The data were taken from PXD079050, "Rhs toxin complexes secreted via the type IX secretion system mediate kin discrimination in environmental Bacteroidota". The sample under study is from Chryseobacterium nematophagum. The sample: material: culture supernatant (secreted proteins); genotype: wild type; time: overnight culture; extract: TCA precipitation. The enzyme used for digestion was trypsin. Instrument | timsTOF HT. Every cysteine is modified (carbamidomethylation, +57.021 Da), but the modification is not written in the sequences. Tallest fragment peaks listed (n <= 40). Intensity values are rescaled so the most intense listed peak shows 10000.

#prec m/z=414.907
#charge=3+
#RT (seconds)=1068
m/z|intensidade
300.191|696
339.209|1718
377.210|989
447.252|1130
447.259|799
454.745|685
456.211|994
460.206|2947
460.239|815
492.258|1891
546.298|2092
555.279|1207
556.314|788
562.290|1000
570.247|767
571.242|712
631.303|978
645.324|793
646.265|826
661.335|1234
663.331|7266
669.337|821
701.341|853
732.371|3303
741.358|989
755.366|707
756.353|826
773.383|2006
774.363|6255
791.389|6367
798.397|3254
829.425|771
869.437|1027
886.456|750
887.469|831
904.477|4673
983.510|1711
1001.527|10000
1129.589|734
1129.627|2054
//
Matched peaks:
y4 447.259
y5 +D 562.290
y6 +T 663.331
y7 +Q 791.389
y8 +L 904.477
y9 +P 1001.527
y10 +K 1129.627
y6-H2O 645.324
y7-H2O 773.383
y7-NH3 774.363
y8-H2O 886.456
y9-H2O 983.510
y9-H2O 2+ 492.258
y10-H2O 2+ 556.314
int TDKD 460.206
int PLQTD 555.279
Sequence: LKPLQTDKDGK
Confidence in the match: confident
Modified residues: none
Elemental formula: C54H95N15O18
Calculated monoisotopic mass: 1241.6980 Da
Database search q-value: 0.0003
From protein: Chaperone protein HtpG (htpG, A0A3M7TIL3)
Observed mass: 1241.699 Da
Residues whose order the peaks leave open: K8-K11